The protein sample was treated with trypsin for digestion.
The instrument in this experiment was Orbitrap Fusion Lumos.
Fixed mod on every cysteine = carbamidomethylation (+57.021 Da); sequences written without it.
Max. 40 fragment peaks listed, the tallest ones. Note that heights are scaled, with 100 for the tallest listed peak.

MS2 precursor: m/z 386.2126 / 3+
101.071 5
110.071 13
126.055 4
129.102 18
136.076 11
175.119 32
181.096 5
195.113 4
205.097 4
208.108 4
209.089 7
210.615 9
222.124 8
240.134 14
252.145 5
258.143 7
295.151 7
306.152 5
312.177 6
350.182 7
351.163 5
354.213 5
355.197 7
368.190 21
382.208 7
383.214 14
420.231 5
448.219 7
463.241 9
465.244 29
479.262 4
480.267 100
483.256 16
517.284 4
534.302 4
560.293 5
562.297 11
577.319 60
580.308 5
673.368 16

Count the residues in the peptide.
It contains 10 residues.

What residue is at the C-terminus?
R = arginine.

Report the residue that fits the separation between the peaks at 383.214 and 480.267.
They sit 97.053 apart, and that matches proline (P) (residue mass 97.053).

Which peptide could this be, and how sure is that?
- EKQPPPPAHR - 0.99

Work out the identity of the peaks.
ion	m/z
y4	480.267
y5	577.319
y1	175.119
b4-18	465.244
b3-18	368.190
b4	483.256
b2-18	240.134
y3	383.214
immonium H	110.071
b5-18	562.297
y4-17	463.241
y2-17	295.151
b2	258.143
y2	312.177
b5	580.308
y5-17	560.293
internal KQP	354.213
immonium Q	101.071
internal PP	195.113

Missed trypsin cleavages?
1 found, after K2.

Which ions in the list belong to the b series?
b2, b4 and b5.